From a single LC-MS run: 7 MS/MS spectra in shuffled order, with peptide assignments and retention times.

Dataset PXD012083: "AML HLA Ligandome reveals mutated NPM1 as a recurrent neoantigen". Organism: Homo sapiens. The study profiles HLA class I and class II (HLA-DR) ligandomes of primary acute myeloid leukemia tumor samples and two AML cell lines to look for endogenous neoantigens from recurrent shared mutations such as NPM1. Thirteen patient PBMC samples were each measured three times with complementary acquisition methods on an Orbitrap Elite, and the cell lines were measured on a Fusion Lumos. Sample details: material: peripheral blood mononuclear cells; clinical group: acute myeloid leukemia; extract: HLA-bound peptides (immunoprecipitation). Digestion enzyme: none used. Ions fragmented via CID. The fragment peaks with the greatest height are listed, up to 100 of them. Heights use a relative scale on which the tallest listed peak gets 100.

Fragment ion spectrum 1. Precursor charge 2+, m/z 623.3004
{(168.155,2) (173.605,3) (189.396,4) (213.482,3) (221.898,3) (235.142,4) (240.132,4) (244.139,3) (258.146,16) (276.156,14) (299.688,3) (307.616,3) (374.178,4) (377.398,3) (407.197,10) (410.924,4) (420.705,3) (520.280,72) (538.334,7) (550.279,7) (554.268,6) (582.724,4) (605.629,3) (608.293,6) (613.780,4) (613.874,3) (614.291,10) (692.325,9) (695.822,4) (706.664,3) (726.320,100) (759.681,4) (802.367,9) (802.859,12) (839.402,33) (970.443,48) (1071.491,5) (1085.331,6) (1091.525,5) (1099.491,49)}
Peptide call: SRFYGDLMEK (secure, 99%)
Peak labels: 244.139 (b2); 258.146 (y2-H2O); 276.156 (y2); 374.178 (b3-NH3); 407.197 (y3); 520.280 (y4); 554.268 (b4); 614.291 (parent-H2O++); 692.325 (y6); 726.320 (b6); 839.402 (b7); 970.443 (b8); 1071.491 (a9); 1099.491 (b9)
tR = 76.6 min

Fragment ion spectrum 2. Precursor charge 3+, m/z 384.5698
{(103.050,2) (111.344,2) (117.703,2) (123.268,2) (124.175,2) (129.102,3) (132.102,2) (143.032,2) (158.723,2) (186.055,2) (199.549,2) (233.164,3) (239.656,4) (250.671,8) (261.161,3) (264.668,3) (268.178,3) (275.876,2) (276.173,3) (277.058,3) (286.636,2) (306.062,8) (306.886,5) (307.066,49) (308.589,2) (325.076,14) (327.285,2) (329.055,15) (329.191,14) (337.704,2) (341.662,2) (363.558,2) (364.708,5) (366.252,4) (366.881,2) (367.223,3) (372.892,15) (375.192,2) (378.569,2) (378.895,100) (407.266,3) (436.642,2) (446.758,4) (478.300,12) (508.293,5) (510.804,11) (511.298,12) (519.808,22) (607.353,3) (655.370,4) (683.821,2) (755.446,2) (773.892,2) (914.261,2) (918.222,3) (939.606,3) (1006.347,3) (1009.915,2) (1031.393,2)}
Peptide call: KRIFEAFKL (secure, 98%)
Peak labels: 132.102 (y1); 233.164 (IF-CO internal); 239.656 (y4++); 261.161 (IF internal); 264.668 (b4-NH3++); 268.178 (b2-NH3); 276.173 (FK internal); 329.191 (b5-NH3++); 337.704 (b5++); 364.708 (b6-NH3++); 378.569 (parent-H2O+++); 378.895 (parent-NH3+++); 407.266 (y3); 446.758 (b7++); 478.300 (y4); 510.804 (b8++); 607.353 (y5)
tR = 100.0 min

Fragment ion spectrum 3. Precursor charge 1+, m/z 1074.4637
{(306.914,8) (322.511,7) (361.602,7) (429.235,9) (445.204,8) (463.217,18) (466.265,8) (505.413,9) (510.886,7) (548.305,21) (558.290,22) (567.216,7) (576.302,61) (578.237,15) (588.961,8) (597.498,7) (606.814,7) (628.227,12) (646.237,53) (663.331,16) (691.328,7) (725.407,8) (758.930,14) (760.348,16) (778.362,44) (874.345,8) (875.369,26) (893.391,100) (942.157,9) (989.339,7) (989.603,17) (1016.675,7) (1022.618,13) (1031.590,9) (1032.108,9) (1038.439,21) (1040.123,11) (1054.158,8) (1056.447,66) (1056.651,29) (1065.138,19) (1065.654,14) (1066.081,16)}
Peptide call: LSDLFSDDY (probable, 95%) or ISDLFDSYD (outside chance, 5%)
More than one peptide fits the precursor and some of the fragments.
Peak labels (top candidate): 429.235 (b4); 463.217 (SDLF internal); 548.305 (a5); 558.290 (b5-H2O); 576.302 (b5); 628.227 (y5-H2O); 646.237 (y5); 663.331 (b6); 760.348 (b7-H2O); 778.362 (b7); 874.345 (y7); 875.369 (b8-H2O); 893.391 (b8); 1056.447 (parent-H2O)
tR = 124.5 min

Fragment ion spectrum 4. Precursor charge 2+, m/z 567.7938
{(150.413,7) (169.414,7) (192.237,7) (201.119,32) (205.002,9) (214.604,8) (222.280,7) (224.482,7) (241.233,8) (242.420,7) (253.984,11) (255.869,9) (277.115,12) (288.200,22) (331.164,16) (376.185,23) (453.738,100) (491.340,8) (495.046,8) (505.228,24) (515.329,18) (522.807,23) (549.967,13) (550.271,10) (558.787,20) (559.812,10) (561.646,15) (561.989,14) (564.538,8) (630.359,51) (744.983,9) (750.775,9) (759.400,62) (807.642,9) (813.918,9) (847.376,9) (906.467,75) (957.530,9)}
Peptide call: DLFEDGGIIR (secure, 99%)
Peak labels: 201.119 (a2); 288.200 (y2); 376.185 (b3); 453.738 (y8++); 505.228 (b4); 515.329 (y5); 558.787 (parent-H2O++); 630.359 (y6); 759.400 (y7); 847.376 (b8); 906.467 (y8)
tR = 114.6 min

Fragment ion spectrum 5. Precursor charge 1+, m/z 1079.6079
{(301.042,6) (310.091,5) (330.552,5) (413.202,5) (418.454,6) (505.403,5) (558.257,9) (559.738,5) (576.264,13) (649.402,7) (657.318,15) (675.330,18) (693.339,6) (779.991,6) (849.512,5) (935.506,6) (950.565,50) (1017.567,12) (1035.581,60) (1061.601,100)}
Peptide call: ETTVYVIVR (secure, 99%)
Peak labels: 413.202 (b4-H2O); 576.264 (b5-H2O); 649.402 (y5); 675.330 (b6-H2O); 693.339 (b6); 849.512 (y7); 950.565 (y8); 1061.601 (parent-H2O)
tR = 84.5 min

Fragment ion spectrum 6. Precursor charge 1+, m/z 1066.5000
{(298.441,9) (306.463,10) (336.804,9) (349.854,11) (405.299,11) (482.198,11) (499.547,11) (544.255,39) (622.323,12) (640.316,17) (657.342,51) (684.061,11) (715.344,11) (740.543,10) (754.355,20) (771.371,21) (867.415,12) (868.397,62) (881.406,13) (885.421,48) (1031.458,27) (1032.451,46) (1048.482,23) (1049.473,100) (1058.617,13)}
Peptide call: NAMQVINNY (secure, 99%)
Peak labels: 544.255 (b5); 622.323 (y5); 640.316 (b6-NH3); 657.342 (b6); 754.355 (b7-NH3); 771.371 (b7); 867.415 (b8-H2O); 868.397 (b8-NH3); 881.406 (y7); 885.421 (b8); 1048.482 (parent-H2O); 1049.473 (parent-NH3)
tR = 98.9 min

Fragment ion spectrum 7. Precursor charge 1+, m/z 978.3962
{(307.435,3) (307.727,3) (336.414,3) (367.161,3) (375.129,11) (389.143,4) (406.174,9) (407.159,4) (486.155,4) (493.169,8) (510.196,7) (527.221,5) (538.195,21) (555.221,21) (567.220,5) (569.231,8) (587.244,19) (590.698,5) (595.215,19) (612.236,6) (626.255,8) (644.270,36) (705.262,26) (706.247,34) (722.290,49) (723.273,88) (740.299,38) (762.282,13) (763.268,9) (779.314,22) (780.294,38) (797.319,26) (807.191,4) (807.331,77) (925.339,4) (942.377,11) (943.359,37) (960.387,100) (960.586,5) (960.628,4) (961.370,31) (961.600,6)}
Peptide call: GNYGYGQGY (secure, 99%)
Peak labels: 367.161 (y3); 375.129 (b4-NH3); 406.174 (y4-H2O); 407.159 (y4-NH3); 527.221 (a5); 538.195 (b5-NH3); 555.221 (b5); 587.244 (y5); 595.215 (b6-NH3); 612.236 (b6); 644.270 (y6); 722.290 (b7-H2O); 723.273 (b7-NH3); 740.299 (b7); 779.314 (b8-H2O); 780.294 (b8-NH3); 797.319 (b8); 807.331 (y7); 960.387 (parent-H2O); 961.370 (parent-NH3)
tR = 69.8 min